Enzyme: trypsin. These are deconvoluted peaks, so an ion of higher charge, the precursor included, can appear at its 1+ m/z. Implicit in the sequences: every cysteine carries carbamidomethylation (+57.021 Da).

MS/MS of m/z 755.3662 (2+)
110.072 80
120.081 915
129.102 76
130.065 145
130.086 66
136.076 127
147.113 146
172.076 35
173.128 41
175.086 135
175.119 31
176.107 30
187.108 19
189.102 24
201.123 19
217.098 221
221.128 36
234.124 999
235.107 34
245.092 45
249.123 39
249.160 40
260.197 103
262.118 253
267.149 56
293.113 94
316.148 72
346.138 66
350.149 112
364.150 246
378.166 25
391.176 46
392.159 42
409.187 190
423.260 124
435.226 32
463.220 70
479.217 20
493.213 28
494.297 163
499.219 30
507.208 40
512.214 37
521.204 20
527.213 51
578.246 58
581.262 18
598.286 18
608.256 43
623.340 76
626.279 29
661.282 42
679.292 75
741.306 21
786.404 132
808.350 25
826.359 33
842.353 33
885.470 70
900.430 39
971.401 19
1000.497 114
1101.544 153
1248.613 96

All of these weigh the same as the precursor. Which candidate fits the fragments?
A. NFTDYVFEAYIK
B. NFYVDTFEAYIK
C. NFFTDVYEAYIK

C; NFFTDVYEAYIK. Series b and y, matched ions: 7 for A, 7 for B and 12 for C.

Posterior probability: 0.99
Fragment annotation: {"147.113": "y1", "260.197": "y2", "423.260": "y3", "494.297": "y4", "623.340": "y5", "786.404": "y6", "885.470": "y7", "1000.497": "y8", "1101.544": "y9", "1248.613": "y10", "262.118": "b2", "409.187": "b3", "129.102": "y1-H2O", "130.086": "y1-NH3", "245.092": "b2-NH3", "391.176": "b3-H2O", "392.159": "b3-NH3", "234.124": "a2", "221.128": "internal-FT-CO", "235.107": "internal-AY", "249.123": "internal-FT", "293.113": "internal-YE", "316.148": "internal-TDV", "346.138": "internal-FTD-H2O", "364.150": "internal-FTD", "378.166": "internal-DVY", "463.220": "internal-FTDV", "479.217": "internal-TDVY", "507.208": "internal-DVYE", "527.213": "internal-YEAY", "120.081": "immonium F", "136.076": "immonium Y"}